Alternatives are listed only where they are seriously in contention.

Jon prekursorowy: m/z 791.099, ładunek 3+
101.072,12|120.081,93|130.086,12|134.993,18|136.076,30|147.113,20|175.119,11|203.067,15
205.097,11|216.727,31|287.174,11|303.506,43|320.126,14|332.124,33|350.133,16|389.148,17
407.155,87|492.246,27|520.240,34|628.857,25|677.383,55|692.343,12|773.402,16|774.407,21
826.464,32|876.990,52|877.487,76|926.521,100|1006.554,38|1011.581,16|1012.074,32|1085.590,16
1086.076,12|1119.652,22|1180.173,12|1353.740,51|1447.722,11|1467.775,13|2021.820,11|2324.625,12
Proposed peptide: DSFGIVTALNPHLGYEVAAGLVK
Certainty: near certain, 99%
Modified residues: none | Elemental formula: C109H171N27O32 | Matched intensity: 78% | Bonds covered: 12 of 22 | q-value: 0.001 | Source protein: Aspartate ammonia-lyase (aspA, A0ABT6TGX1) | Neutral mass: 2370.275 Da | Residues the ladder does not order: D1-S2, A8-L9, G14-V22
Peaks accounted for:
mz,ion
120.08,imm(F)
130.09,y1-17
136.08,imm(Y)
147.11,y1
203.07,b2
205.10,internal FG
332.12,b3-18
350.13,b3
389.15,b4-18
407.16,b4
492.25,a5
520.24,b5
628.86,y12^2
677.38,y13^2
826.46,y16^2
876.99,y17^2
877.49,y17^2 iso1
926.52,y18^2
1006.55,y10
1011.58,y20^2
1012.07,y20^2 iso1
1119.65,y11
1353.74,y13
1467.78,y14

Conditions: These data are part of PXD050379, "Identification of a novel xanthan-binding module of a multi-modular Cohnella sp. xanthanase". Source organism: Cohnella sp. Digestion: trypsin. These are HCD spectra acquired on Q Exactive HF.